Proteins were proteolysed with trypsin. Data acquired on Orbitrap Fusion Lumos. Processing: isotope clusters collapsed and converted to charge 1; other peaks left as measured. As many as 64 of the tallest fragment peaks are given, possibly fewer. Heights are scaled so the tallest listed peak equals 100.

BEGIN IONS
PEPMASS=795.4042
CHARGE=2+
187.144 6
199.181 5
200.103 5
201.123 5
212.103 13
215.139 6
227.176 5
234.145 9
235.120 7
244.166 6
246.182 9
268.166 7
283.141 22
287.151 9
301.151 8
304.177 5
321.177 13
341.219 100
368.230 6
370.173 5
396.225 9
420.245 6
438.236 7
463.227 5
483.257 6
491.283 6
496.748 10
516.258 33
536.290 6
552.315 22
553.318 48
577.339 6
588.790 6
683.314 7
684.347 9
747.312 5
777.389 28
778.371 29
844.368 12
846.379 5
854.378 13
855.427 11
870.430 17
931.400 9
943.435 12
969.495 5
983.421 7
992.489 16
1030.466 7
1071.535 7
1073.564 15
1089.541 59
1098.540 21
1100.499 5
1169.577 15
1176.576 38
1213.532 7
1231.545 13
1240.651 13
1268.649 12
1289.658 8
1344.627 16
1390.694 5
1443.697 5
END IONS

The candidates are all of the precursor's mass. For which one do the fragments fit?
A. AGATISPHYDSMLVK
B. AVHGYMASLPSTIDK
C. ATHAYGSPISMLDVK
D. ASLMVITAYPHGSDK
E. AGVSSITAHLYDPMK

Selected: A, AGATISPHYDSMLVK.

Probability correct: 0.99
Annotation: {"1089.54": "y9", "1176.58": "y10", "283.14": "b4-H2O", "1344.63": "b13", "992.49": "y8", "1231.55": "b12", "855.43": "y7", "496.75": "y8²⁺", "246.18": "y2", "396.23": "b5-H2O", "1289.66": "y11", "301.15": "b4", "1213.53": "b12-H2O", "1071.54": "y9-H2O", "588.79": "y10²⁺", "577.34": "y5", "483.26": "b6-H2O", "200.10": "b3", "1443.70": "b14", "1100.50": "b11", "1390.69": "y12"}